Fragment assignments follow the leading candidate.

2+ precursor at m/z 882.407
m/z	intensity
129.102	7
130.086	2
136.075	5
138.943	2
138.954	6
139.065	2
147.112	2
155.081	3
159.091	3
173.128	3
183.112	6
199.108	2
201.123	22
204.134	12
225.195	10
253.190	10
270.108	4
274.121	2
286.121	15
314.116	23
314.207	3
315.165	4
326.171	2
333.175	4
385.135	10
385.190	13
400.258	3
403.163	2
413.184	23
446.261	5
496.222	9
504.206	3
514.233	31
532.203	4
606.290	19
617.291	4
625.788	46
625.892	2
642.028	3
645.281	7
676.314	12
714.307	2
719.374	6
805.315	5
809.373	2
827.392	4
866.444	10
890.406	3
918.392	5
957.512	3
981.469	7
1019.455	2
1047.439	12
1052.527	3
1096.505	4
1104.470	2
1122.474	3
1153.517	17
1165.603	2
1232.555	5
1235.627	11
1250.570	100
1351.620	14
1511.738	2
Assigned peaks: y1 +K at 147.112 | y2 +G at 204.134 | y3 +E at 333.175 | y4 +L at 446.261 | y5 +C[+57.0215] at 606.290 | y6 +L at 719.374 | y7 +F at 866.444 | y8 +D at 981.469 | y9 +D at 1096.505 | y10 +G at 1153.517 | y11 +P at 1250.570 | y11^2 at 625.788 | y12 +T at 1351.620 | y12^2 at 676.314 | b3 +C[+39.9949]GI at 314.116 | b4 +V at 413.184 | b5 +T at 514.233 | y1-H2O at 129.102 | y1-NH3 at 130.086 | y3-H2O at 315.165 | y11-H2O at 1232.555 | b5-H2O at 496.222 | a3 at 286.121 | a4 at 385.190 | int PG at 155.081 | int VT-CO at 173.128 | int VT-H2O at 183.112 | int TP at 199.108 | int VT at 201.123 | int PGD at 270.108 | int LC[+57.0215] at 274.121 | int IVT at 314.207 | int PGDD at 385.135 | int C[+57.0215]LE at 403.163 | int PGDDF at 532.203
Interpretation: C[+39.9949]GIVTPGDDFLC[+57.0215]LEGK (prob. 0.70)
Measured neutral mass: 1762.799 Da

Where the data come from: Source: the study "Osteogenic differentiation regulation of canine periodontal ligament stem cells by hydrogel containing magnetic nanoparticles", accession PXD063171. Sample species: Canis lupus lupus. The protease used was trypsin. Instrument used: Q Exactive.